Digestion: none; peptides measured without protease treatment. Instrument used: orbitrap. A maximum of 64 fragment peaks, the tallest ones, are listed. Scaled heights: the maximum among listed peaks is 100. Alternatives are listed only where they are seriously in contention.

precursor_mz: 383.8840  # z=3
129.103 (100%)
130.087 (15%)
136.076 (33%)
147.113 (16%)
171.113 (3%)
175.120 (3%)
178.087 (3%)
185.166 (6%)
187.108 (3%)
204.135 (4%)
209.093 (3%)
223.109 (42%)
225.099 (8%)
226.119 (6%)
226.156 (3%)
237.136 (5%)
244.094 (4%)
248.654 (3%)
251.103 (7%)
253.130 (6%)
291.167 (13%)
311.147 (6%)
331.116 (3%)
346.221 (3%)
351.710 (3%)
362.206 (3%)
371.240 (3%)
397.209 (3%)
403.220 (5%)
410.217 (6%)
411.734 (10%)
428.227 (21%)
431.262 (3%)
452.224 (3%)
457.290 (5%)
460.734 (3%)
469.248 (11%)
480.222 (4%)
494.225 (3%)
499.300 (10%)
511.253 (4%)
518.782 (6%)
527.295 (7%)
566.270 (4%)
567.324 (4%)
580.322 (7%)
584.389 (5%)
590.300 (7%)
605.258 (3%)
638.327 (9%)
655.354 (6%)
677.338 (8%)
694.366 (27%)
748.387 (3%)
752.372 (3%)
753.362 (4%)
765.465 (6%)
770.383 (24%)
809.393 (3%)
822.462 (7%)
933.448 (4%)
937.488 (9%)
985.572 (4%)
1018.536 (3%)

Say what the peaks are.
147.113  y1 +K
580.322  y4 +NRY
694.366  y5 +N
822.462  y6 +K
411.734  y6^2
937.488  y7 +D
469.248  y7^2
518.782  y8^2 +V
129.103  y1-H2O
130.087  y1-NH3
677.338  y5-NH3
403.220  y6-NH3^2
460.734  y7-NH3^2
185.166  a2
136.076  imm Y

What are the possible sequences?
IVDKNNRYK
How sure: high, 99%
Close rivals: n/a

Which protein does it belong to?
PR domain-containing protein 11 (PRDM11, Q9NQV5), residues 197 to 205.

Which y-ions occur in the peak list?
y1, y4, y5, y6, y7 and y8.